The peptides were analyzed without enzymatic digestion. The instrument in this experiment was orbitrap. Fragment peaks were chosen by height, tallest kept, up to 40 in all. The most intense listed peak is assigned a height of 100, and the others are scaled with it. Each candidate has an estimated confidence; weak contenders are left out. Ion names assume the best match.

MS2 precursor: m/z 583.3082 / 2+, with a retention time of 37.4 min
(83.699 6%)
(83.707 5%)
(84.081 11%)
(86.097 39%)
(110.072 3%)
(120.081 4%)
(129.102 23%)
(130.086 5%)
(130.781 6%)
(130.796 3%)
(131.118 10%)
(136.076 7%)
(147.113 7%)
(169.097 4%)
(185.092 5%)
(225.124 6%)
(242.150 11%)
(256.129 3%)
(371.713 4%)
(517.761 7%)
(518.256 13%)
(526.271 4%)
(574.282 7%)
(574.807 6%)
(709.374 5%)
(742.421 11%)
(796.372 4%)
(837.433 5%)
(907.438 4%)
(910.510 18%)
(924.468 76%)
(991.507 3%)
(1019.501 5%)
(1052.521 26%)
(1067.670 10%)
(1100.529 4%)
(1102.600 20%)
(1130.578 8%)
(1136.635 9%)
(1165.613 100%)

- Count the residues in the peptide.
  Its length is 9 residues.

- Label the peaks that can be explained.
  - y1 +K, 147.113
- y5, 709.374
- y6 +Q, 837.433
- y7 +S, 924.468
- y8 +Q, 1052.521
- b2 +IQ, 242.150
- b8, 1019.501
- y1-H2O, 129.102
- y1-NH3, 130.086
- y7-NH3, 907.438
- y8-H2O++, 517.761
- y8-NH3++, 518.256
- b2-NH3, 225.124
- a8, 991.507
- p, 1165.613
- imm. K-NH3, 84.081
- imm. L/I, 86.097
- imm. Y, 136.076

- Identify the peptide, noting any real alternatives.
  IQSQWRGYK, probability 0.99

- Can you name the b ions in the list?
  b2 and b8.

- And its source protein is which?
  Ras GTPase-activating-like protein IQGAP1 (IQGAP1, P46940), residues 782 to 790.

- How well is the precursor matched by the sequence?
  Using the theoretical m/z of 583.3093, one obtains an error of -1.8 ppm.

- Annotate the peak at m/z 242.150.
  m/z 242.150, ion b2, the first 2 residues (IQ), charge 1+.